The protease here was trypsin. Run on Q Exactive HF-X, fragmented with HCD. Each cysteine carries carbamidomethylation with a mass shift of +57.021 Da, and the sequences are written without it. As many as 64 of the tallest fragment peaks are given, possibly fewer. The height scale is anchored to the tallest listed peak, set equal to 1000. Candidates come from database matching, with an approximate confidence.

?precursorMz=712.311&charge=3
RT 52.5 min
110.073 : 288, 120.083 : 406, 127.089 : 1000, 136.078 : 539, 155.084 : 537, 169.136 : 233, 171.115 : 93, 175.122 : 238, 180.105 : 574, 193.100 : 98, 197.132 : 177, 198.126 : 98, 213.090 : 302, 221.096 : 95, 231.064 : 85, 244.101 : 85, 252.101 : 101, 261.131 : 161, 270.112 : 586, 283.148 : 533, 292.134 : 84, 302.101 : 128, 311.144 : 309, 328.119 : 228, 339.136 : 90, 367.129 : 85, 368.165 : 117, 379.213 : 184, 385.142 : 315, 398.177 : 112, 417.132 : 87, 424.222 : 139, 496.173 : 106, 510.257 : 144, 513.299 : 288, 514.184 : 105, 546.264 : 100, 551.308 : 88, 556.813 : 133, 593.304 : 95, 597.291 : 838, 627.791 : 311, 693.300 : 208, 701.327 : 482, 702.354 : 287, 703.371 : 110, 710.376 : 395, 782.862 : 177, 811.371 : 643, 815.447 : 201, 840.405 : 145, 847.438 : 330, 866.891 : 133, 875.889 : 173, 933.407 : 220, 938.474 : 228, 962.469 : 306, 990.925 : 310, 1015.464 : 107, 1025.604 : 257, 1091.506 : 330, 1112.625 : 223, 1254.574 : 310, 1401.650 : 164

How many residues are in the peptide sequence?
Peptide length = 18 residues.

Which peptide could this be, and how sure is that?
GPDDEGYFYEDHISMGFR [99%]

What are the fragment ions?
imm H = 110.07; imm F = 120.08; a2 = 127.09; imm Y = 136.08; b2 = 155.08; y1 = 175.12; internal GY-CO = 193.10; internal PD = 213.09; internal GY = 221.10; internal DD = 231.06; b3-H2O = 252.10; b3 = 270.11; internal YF-CO = 283.15; internal DEG = 302.10; internal YF = 311.14; internal PDD = 328.12; b4-H2O = 367.13; internal GYF = 368.17; y3 = 379.21; b4 = 385.14; internal DDEG = 417.13; y7²⁺ = 424.22; b5-H2O = 496.17; y4 = 510.26; b5 = 514.18; y9²⁺ = 546.26; y5 = 597.29; y10²⁺ = 627.79; y17³⁺ = 693.30; y11²⁺ = 701.33; y6 = 710.38; y12²⁺ = 782.86; y13²⁺ = 811.37; y7 = 847.44; y14-H2O²⁺ = 866.89; y14²⁺ = 875.89; y15²⁺ = 933.41; y8 = 962.47; y16²⁺ = 990.93; y9 = 1091.51; y10 = 1254.57; y11 = 1401.65